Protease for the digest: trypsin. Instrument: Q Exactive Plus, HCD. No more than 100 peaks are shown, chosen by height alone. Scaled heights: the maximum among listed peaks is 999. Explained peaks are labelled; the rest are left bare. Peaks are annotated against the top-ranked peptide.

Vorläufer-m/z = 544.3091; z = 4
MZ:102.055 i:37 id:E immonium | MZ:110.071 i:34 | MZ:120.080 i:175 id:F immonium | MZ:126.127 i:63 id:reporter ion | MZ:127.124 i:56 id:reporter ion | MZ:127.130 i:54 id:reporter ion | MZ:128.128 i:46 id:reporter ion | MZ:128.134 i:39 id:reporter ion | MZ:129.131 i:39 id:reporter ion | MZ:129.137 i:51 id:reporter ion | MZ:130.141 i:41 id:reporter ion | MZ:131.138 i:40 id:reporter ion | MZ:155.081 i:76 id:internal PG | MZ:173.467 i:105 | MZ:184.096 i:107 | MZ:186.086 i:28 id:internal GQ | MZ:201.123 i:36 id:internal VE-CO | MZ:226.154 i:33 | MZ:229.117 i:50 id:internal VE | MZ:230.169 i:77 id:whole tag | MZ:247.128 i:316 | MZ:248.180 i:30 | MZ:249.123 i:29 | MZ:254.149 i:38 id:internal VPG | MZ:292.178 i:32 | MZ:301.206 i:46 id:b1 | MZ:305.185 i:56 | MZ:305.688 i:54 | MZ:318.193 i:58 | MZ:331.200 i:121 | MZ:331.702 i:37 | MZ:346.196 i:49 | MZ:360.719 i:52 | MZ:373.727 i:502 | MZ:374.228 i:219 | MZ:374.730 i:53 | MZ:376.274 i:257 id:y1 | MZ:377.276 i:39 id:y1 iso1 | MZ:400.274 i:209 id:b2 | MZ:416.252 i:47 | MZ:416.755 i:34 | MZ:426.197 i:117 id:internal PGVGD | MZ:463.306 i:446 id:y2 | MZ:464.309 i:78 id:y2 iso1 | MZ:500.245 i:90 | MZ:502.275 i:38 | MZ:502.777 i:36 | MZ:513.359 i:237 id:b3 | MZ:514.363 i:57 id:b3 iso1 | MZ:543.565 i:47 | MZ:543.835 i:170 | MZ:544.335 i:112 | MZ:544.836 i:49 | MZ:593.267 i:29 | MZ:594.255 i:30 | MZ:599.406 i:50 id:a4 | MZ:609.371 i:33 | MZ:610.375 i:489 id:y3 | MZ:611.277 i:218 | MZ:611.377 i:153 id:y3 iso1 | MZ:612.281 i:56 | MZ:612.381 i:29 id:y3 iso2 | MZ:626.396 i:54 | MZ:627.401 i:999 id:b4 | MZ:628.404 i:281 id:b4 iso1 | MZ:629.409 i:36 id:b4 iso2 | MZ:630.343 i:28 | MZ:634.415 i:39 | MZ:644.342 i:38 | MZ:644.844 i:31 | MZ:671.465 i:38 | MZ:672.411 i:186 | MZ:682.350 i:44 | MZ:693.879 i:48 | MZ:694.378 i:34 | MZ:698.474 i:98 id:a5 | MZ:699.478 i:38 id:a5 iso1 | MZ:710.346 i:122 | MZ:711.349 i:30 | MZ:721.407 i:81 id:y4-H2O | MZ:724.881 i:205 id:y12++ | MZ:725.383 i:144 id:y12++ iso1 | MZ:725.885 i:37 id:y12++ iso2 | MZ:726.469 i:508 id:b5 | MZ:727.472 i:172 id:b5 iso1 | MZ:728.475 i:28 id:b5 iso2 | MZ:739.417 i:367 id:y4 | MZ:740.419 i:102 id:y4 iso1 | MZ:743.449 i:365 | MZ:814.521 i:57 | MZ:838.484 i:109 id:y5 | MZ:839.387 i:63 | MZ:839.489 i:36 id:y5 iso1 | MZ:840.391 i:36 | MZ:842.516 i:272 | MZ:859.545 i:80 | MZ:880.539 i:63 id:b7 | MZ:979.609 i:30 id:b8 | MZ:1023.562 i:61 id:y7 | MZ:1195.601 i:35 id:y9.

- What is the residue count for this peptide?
  17 residues.

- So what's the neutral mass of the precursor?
  Multiplying (m/z − 1.00728) by 4 gives a neutral mass of 2173.207 Da.

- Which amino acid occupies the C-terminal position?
  Lysine, i.e. K.

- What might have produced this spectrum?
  {"[TMT6plex]-AVINVPGVGDGQVEFSK[TMT6plex]": "99%"}

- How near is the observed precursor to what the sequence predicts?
  Theoretical m/z = 544.3110, thus error = -3.5 ppm.

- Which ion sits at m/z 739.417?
  m/z 739.417 = y4; the last 4 residues (EFSK), charge 1+.

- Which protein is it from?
  glycine--tRNA ligase (CTHT_0023340, G0S4S3, Chaetomium thermophilum), residues 464 to 480.

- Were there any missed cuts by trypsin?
  Zero missed sites.